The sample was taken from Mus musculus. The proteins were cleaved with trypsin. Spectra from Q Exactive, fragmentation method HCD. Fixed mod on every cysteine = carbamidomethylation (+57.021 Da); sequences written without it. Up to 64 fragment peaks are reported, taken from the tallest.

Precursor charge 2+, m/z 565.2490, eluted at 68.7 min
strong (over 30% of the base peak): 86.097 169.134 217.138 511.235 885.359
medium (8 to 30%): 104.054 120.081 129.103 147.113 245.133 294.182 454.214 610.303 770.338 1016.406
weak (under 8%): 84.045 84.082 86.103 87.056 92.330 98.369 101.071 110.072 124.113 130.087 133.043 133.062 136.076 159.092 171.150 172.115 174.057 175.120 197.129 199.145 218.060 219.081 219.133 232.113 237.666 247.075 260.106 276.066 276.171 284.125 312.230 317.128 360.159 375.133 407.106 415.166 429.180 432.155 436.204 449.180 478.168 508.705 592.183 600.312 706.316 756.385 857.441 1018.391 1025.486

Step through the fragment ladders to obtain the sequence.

Precursor at m/z 565.2490 and 2+, hence neutral mass 1128.483 Da.

Start at 19.018 (water plus a proton) and follow the y series from the C-terminus:
y1 147.113: +128.095 = K
y2 294.182: +147.069 = F
y3 454.214: +160.032 = C(+57.02)
y4 511.235: +57.021 = G
y5 610.303: +99.068 = V
y6 770.338: +160.035 = C(+57.02)
y7 885.359: +115.021 = D
y8 1016.406: +131.047 = M
Between the last y ion and the whole peptide (MH+): 113.08 = L/I

Start at 1.007 (a proton) and follow the b series from the N-terminus:
b2 245.133: +244.126 = a gap that fits F + P, or L/I + M (order open)
b3 360.159: +115.026 = D

The match is IMDCVGCFK (calculated mass 1128.477 Da). The steps do not tell L from I, so the letters chosen there are not shown by the ladders.

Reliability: confident
Interpreted peaks: {"y1": 147.11, "y2": 294.18, "y3": 454.21, "y4": 511.24, "y5": 610.30, "y6": 770.34, "y7": 885.36, "y8": 1016.41, "y8(2+)": 508.71, "b2": 245.13, "b3": 360.16, "y1-18": 129.10, "y1-17": 130.09, "y2-18": 276.17, "y3-18": 436.20, "a2": 217.14, "int(GC)": 218.06, "int(MD-28)": 219.08, "int(CV-28)": 232.11, "int(MD)": 247.08, "int(CV)": 260.11, "int(DC)": 276.07, "int(CVG)": 317.13, "int(DCV)": 375.13, "int(MDC)": 407.11, "int(DCVG)": 432.16, "Imm-K-17": 84.08, "Imm-L/I": 86.10, "Imm-M": 104.05, "Imm-F": 120.08, "Imm-C(cam)": 133.04}